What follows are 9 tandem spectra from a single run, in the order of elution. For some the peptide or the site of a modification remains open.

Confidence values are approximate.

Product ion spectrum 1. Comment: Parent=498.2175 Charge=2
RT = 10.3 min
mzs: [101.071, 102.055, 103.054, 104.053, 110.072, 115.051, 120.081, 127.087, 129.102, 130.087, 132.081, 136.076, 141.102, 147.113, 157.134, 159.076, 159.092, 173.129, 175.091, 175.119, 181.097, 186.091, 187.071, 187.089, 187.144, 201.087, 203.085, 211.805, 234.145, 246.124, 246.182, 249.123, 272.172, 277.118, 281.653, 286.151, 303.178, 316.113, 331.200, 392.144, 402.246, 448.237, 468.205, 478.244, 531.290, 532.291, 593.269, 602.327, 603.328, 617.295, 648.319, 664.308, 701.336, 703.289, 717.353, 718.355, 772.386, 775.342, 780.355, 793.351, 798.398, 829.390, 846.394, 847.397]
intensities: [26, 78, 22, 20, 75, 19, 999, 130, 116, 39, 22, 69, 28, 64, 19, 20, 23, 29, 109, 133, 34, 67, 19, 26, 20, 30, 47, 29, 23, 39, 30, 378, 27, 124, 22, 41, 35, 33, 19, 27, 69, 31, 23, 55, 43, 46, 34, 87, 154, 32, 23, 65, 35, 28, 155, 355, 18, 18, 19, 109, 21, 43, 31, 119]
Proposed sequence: AMEADTAMR
Confidence: 85%
Other candidates: none close
Ions assigned: {"175.119": "y1", "478.244": "y4", "593.269": "y5", "664.308": "y6", "793.351": "y7", "203.085": "b2", "775.342": "y7-H2O", "175.091": "a2", "102.055": "immonium E", "104.053": "immonium M"}

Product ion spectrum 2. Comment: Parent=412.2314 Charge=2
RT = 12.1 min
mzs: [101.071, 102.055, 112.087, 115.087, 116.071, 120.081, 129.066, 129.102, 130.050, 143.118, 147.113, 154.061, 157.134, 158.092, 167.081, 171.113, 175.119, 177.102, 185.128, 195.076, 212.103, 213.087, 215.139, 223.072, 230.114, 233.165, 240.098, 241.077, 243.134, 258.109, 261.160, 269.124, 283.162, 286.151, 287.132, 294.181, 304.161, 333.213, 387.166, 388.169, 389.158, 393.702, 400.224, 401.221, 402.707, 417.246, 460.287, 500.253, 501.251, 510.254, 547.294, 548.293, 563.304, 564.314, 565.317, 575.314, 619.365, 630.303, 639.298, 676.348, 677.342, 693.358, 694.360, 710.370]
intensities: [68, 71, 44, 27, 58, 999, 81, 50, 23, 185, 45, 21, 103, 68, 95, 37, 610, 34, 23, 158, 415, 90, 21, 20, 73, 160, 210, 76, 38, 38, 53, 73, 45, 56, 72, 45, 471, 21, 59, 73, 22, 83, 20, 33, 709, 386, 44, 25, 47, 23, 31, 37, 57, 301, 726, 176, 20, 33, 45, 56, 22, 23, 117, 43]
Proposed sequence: unidentified

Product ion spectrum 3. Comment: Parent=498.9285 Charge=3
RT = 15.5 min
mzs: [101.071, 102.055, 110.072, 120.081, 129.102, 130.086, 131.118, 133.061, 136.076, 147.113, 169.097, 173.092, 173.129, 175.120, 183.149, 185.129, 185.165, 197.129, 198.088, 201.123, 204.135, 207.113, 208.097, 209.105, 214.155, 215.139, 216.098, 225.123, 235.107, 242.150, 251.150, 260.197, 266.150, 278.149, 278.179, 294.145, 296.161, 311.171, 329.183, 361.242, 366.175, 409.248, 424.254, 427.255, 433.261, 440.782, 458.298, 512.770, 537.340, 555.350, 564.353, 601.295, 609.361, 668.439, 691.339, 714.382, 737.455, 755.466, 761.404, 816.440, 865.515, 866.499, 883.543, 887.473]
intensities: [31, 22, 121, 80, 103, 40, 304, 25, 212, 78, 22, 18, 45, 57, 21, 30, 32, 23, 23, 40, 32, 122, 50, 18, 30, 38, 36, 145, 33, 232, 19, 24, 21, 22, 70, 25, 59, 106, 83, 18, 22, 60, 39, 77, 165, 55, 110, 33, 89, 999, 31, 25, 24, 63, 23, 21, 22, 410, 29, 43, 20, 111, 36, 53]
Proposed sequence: IEDLHAHDLIYR
Confidence: 75%
Other candidates: none close
Ions assigned: {"175.120": "y1", "564.353": "y4", "816.440": "y6", "887.473": "y7", "512.770": "y8^2", "691.339": "y11^2", "225.123": "b2-H2O", "215.139": "a2", "102.055": "immonium E", "110.072": "immonium H", "136.076": "immonium Y"}

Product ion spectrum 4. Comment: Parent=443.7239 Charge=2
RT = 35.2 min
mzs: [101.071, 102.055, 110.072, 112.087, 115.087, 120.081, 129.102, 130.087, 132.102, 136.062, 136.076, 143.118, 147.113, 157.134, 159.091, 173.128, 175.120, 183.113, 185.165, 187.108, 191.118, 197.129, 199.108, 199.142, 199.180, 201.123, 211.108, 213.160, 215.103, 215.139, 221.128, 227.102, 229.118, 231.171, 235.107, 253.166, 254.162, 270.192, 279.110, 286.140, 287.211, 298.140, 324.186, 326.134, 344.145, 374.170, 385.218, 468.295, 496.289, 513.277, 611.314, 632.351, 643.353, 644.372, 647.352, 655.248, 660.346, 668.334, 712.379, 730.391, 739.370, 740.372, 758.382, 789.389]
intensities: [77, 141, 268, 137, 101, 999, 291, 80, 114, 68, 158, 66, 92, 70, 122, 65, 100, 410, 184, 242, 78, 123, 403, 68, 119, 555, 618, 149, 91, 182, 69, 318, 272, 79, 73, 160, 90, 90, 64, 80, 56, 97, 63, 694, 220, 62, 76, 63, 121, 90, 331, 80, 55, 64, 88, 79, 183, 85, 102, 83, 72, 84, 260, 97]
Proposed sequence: QDFIHNL
Confidence: 70%
Other candidates: none close
Ions assigned: {"132.102": "y1", "496.289": "y4", "643.353": "y5", "758.382": "y6", "229.118": "y2-NH3", "740.372": "y6-H2O", "101.071": "a1", "110.072": "immonium H", "120.081": "immonium F"}

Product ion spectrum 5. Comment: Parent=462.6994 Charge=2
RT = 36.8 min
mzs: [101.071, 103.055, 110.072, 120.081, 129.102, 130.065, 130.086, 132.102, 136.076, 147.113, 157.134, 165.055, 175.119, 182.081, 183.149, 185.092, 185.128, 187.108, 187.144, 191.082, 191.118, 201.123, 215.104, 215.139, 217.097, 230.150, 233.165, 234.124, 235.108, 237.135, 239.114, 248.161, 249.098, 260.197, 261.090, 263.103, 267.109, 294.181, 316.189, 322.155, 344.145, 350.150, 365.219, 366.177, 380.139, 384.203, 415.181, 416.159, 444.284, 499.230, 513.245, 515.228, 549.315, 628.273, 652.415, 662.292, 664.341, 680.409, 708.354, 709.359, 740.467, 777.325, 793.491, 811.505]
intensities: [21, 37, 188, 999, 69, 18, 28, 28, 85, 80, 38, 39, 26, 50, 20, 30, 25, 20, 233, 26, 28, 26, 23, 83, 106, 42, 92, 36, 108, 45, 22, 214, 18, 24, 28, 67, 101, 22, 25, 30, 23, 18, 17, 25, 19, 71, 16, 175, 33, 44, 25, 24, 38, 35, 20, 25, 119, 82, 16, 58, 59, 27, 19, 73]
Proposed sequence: FDFVHEM
Confidence: 60%
Other candidates: none close
Ions assigned: {"416.159": "y3", "515.228": "y4", "662.292": "y5", "777.325": "y6", "263.103": "b2", "261.090": "y2-H2O", "235.108": "a2", "366.177": "internal VHE", "384.203": "internal FVH", "499.230": "internal DFVH", "513.245": "internal FVHE", "110.072": "immonium H", "120.081": "immonium F"}

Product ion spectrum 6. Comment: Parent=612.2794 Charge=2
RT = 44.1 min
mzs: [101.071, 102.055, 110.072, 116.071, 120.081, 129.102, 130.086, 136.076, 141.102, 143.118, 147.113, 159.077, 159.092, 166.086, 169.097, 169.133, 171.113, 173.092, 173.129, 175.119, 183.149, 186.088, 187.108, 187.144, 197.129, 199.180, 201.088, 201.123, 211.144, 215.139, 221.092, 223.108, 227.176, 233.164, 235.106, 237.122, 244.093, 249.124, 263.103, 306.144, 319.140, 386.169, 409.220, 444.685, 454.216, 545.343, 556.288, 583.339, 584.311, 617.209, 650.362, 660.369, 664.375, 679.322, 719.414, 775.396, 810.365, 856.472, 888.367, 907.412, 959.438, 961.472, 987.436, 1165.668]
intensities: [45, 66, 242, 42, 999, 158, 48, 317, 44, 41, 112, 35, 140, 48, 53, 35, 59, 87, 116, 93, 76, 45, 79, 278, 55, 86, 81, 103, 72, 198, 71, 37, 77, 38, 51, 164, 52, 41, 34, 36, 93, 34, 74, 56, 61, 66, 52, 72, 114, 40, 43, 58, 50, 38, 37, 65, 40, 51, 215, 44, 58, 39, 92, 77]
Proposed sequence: TGIHFGC[+57.0215]DVFA
Confidence: 70%
Other candidates: none close
Ions assigned: {"237.122": "y2", "159.077": "b2", "409.220": "b4", "556.288": "b5", "888.367": "b8", "444.685": "b8^2", "987.436": "b9", "959.438": "a9", "110.072": "immonium H", "120.081": "immonium F"}

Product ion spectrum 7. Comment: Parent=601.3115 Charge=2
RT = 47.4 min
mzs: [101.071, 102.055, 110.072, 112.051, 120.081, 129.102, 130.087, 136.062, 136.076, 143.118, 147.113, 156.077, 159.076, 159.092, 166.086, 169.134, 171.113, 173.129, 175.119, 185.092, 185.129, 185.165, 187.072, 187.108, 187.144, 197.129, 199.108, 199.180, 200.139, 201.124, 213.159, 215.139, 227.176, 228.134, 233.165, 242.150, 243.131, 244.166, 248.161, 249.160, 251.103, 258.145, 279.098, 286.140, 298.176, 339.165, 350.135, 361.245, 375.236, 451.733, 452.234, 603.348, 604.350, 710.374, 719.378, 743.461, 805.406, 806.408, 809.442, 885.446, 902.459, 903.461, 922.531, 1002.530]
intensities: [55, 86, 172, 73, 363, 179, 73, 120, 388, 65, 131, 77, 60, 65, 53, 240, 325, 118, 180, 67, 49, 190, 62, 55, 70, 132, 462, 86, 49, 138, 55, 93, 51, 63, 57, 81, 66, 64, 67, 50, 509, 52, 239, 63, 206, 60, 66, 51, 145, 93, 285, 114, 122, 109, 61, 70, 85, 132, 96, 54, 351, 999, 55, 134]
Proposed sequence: DYLVDAYLTK picked at isotope +1
Confidence: 95%
Other candidates: none close
Ions assigned: {"147.113": "y1", "248.161": "y2", "361.245": "y3", "298.176": "y5^2", "710.374": "y6", "809.442": "y7", "922.531": "y8", "279.098": "b2", "129.102": "y1-H2O", "130.087": "y1-NH3", "251.103": "a2", "286.140": "internal VDA", "350.135": "internal DAY", "136.076": "immonium Y"}

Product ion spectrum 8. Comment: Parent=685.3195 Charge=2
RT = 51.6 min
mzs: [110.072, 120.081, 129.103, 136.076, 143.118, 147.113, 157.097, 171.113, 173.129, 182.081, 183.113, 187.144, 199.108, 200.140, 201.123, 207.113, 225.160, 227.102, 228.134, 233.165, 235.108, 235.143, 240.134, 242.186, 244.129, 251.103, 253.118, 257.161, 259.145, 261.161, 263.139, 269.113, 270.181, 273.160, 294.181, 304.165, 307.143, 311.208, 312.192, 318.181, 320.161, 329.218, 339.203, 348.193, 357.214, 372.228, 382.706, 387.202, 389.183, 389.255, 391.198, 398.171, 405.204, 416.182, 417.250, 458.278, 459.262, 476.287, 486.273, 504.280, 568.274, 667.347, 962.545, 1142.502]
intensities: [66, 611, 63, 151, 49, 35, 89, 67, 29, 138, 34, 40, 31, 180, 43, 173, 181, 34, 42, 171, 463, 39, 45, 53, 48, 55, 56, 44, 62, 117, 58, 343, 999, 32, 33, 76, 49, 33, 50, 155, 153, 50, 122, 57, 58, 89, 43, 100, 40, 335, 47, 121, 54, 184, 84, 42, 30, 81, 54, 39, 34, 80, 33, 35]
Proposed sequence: no reliable match

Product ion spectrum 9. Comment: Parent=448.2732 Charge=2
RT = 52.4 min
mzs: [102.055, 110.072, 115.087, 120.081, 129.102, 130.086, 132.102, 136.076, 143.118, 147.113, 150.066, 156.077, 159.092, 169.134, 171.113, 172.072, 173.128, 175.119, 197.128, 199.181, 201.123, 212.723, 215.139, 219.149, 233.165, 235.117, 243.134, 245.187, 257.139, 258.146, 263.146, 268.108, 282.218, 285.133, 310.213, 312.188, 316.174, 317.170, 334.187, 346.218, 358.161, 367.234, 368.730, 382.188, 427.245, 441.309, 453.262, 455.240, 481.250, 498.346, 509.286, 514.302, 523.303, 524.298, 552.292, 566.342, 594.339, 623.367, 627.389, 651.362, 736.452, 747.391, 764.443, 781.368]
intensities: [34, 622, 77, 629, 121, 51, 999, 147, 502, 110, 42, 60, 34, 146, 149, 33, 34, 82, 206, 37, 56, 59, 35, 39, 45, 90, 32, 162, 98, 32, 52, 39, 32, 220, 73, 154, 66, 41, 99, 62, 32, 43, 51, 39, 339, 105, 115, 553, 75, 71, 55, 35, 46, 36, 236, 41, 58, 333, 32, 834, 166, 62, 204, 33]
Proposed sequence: GLFHPVIL
Confidence: 95%
Other candidates: none close
Ions assigned: {"132.102": "y1", "245.187": "y2", "441.309": "y4", "171.113": "b2", "455.240": "b4", "552.292": "b5", "651.362": "b6", "764.443": "b7", "143.118": "a2", "427.245": "a4", "524.298": "a5", "623.367": "a6", "736.452": "a7", "169.134": "internal PV-CO", "197.128": "internal PV", "235.117": "internal HP", "257.139": "internal FH-CO", "285.133": "internal FH", "310.213": "internal PVI", "334.187": "internal HPV", "382.188": "internal FHP", "110.072": "immonium H", "120.081": "immonium F"}

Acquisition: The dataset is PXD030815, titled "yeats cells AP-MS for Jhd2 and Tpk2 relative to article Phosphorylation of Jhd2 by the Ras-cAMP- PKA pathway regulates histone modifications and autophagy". Sample origin: Saccharomyces cerevisiae. The sample: material: affinity-purified protein complexes from cell lysate; medium: YPD rich medium; time: grown to OD600 1.0; extract: anti-FLAG or IgG bead affinity purification, on-bead trypsin digest. The peptides come from proteins digested with trypsin. The measurements used Q Exactive HF as the mass spectrometer and HCD for fragmentation.